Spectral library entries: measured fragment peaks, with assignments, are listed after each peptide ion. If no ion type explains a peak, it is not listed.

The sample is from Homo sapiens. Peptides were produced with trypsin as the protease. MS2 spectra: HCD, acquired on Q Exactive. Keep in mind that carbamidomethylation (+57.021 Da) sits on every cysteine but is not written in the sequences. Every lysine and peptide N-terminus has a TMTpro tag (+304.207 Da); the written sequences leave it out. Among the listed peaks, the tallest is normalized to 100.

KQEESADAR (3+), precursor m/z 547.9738
101.071 9.87 imm. Q
102.055 3.54 imm. E
112.087 6.36 imm. R-NH3
141.066 2.44 internal SA-H2O
158.093 12.16 y1-NH3
159.077 2.07 internal SA
175.119 30.53 y1
229.129 6.85 y2-NH3
246.156 100.00 y2
305.214 10.09 whole tag
433.291 2.01 b2²⁺
519.253 5.63 y5
562.334 3.19 b4²⁺
648.295 3.26 y6
698.882 6.55 b7²⁺
777.338 1.70 y7
Assignment confidence: secure

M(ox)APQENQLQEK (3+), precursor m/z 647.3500
101.071 12.71 imm. Q
102.055 7.54 imm. E
198.124 3.37 internal PQ-CO
226.082 20.68 internal EN-H2O
226.118 25.61 internal PQ
243.109 8.41 internal NQ
244.092 4.37 internal EN
258.109 4.49 internal QE
305.214 19.31 whole tag
345.708 6.38 y3-H2O²⁺
355.161 8.21 internal PQE
451.320 50.59 y1
452.249 48.17 b1
459.288 26.37 b2-CH4SO
469.204 5.55 internal PQEN
495.292 14.17 a2
523.287 100.00 b2
562.352 8.06 y2-H2O
580.362 36.89 y2
597.261 3.46 internal PQENQ
684.401 9.06 b4-CH4SO
690.408 7.59 y3-H2O
691.394 16.98 y3-NH3
708.421 22.88 y3
720.401 4.19 a4
748.398 21.91 b4
813.442 6.36 b5-CH4SO
821.504 10.39 y4
877.440 8.72 b5
927.484 4.82 b6-CH4SO
991.480 3.71 b6
Assignment confidence: secure

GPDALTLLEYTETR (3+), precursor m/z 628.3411
102.055 4.22 imm. E
112.087 5.03 imm. R-NH3
136.076 14.38 imm. Y
158.092 13.10 y1-NH3
175.119 28.67 y1
185.092 9.41 internal PD-CO
187.144 10.91 internal LT-CO
197.128 11.35 internal LT-H2O
199.180 5.89 internal LL-CO
213.087 5.08 internal PD
215.139 16.02 internal LT
227.175 3.89 internal LL
231.097 5.40 internal TE
243.134 9.22 internal LE
247.107 5.77 internal YT-H2O
259.140 10.94 y2-NH3
265.118 8.10 internal YT
276.166 38.19 y2
305.214 5.07 whole tag
362.235 18.11 b1
405.209 6.45 y3
489.230 4.00 y4-NH3
506.257 11.96 y4
574.315 80.19 b3
617.358 6.36 a4
645.352 100.00 b4
669.320 34.05 y5
730.442 5.17 a5
758.436 24.39 b5
780.351 7.23 y6-H2O
798.362 38.64 y6
841.473 38.87 b6-H2O
859.484 12.63 b6
911.446 31.44 y7
1024.531 8.67 y8
1125.579 6.19 y9
Assignment confidence: secure

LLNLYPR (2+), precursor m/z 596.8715
112.087 17.20 imm. R-NH3
136.076 73.26 imm. Y
158.092 18.03 y1-NH3
175.119 45.71 y1
255.145 81.42 y2-NH3
272.171 62.32 y2
305.214 23.88 whole tag
341.218 24.71 internal LNL
390.303 16.66 a1
418.208 17.16 y3-NH3
418.298 41.00 b1
435.235 20.75 y3
531.382 33.21 b2
548.320 16.58 y4
617.431 7.08 a3
645.425 100.00 b3
662.361 12.12 y5
730.514 15.41 a4
758.509 39.66 b4
775.445 16.30 y6
893.574 7.03 a5
921.570 7.42 b5
Assignment confidence: secure

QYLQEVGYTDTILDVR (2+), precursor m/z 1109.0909
101.071 1.83 imm. Q
112.087 1.73 imm. R-NH3
136.076 6.18 imm. Y
158.092 4.49 y1-NH3
175.119 23.60 y1
215.139 2.86 internal TI
217.082 1.28 internal TD
242.149 1.48 internal LQ
257.161 6.22 y2-NH3
258.108 1.52 internal QE
274.187 100.00 y2
300.118 1.65 internal TDT-H2O
305.214 6.96 whole tag
318.129 1.51 internal TDT
372.188 2.30 y3-NH3
389.214 3.51 y3
405.215 1.40 internal YLQ
405.278 8.70 a1
433.273 28.81 b1
443.250 1.34 internal DTIL
485.271 1.56 y4-NH3
502.297 1.81 y4
568.341 7.17 a2
596.336 17.60 b2
615.381 1.66 y5
681.425 3.42 a3
698.420 1.29 y6-H2O
709.420 11.93 b3
716.430 22.96 y6
831.457 2.03 y7
837.479 8.18 b4
932.505 2.08 y8
938.530 1.70 a5
966.522 10.96 b5
1065.591 4.32 b6
1095.563 1.27 y9
1122.609 2.96 b7
1152.592 6.76 y10
1251.656 5.14 y11
1380.703 2.62 y12
1491.736 2.37 y13-NH3
1508.751 1.49 y13
1509.766 1.56 y13+i
1621.848 2.13 y14
1784.904 3.34 y15
Assignment confidence: secure

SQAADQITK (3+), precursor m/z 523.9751
101.071 16.63 imm. Q
115.087 4.58 internal AA-CO
143.081 6.30 internal AA
159.076 4.60 internal AD-CO
187.071 11.72 internal AD
244.093 15.09 internal DQ
258.108 5.71 internal AAD
305.214 18.65 whole tag
315.129 2.38 internal ADQ
392.246 24.94 b1
451.320 52.29 y1
492.310 8.91 a2
502.294 9.70 b2-H2O
520.305 81.79 b2
534.358 3.37 y2-H2O
552.367 100.00 y2
563.347 13.20 a3
574.314 6.70 b3-NH3
591.341 82.37 b3
634.385 5.22 a4
645.352 4.33 b4-NH3
662.379 30.27 b4
665.450 13.59 y3
776.483 3.20 y4-NH3
777.405 38.50 b5
877.468 3.76 a6
905.463 15.94 b6
Assignment confidence: secure